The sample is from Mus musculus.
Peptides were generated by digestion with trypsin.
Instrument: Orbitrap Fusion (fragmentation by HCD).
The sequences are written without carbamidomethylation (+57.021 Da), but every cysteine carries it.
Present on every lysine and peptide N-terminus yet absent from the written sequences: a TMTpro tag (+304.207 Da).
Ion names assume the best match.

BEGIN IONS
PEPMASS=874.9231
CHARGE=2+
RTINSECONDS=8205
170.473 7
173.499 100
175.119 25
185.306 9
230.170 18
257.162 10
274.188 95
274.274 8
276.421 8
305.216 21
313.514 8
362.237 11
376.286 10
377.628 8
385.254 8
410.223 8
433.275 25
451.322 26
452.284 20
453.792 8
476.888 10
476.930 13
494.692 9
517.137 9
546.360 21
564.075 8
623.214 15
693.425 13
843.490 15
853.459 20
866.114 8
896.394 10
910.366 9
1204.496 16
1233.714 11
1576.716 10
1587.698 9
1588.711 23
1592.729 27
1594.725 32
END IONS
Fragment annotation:
y1 +R: 175.119
y2 +V: 274.188
y7: 896.394
b1 +G: 362.237
b2 +A: 433.275
b3 +I: 546.360
b4 +F: 693.425
b5 +C: 853.459
y2-NH3: 257.162
int. PSCYD: 623.214
cleaved tag: 305.216
Shortlist:
1. GAIFCPSCYDVR (0.99)
PTMs: only the fixed ones | Formula: C70[13C]7H118N18[15N]2O22S2 | Theoretical neutral mass: 1747.8347 Da | Bond coverage: 7 of 11 | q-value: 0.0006 | Protein: PDZ and LIM domain protein 7 (Pdlim7, Q3TJD7) | Location: 325-336 | Organism: Mus musculus